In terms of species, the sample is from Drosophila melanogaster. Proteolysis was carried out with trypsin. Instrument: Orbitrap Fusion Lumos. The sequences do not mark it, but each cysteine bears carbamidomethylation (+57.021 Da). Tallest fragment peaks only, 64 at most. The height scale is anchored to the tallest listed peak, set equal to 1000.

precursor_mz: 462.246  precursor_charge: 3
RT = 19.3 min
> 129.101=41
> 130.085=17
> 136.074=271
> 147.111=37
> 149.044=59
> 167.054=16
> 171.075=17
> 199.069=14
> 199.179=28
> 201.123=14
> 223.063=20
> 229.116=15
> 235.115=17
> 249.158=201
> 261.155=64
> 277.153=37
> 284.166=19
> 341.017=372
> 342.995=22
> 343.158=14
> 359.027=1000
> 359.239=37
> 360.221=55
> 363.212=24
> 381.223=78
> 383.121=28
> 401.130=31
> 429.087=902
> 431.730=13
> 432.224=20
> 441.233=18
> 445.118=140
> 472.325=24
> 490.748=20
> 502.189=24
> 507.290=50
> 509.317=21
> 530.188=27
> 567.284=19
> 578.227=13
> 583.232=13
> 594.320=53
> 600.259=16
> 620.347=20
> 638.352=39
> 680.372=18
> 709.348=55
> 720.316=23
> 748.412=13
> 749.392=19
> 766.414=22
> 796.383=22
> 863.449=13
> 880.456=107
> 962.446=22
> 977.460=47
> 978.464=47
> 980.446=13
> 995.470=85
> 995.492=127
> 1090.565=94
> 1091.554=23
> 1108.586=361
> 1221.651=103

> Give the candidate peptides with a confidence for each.
YLLDNQEKPHK
Chance of being right: 99%

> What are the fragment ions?
1108.586: y9, 136.074: Imm-Y, 249.158: a2, 995.492: y8, 880.456: y7, 1221.651: y10, 1090.565: y9-H2O, 381.223: y3, 978.464: y8-NH3, 977.460: y8-H2O, 129.101: y1-H2O, 638.352: y5, 147.111: y1, 277.153: b2, 363.212: y3-H2O, 1091.554: y9-NH3, 766.414: y6, 509.317: y4, 620.347: y5-H2O, 432.224: y7-NH3²⁺, 749.392: y6-NH3, 284.166: y2, 130.085: y1-NH3, 343.158: internal-LDN, 748.412: y6-H2O, 431.730: y7-H2O²⁺

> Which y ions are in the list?
y1, y2, y3, y4, y5, y6, y7, y8, y9 and y10.

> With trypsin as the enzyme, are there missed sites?
No missed sites.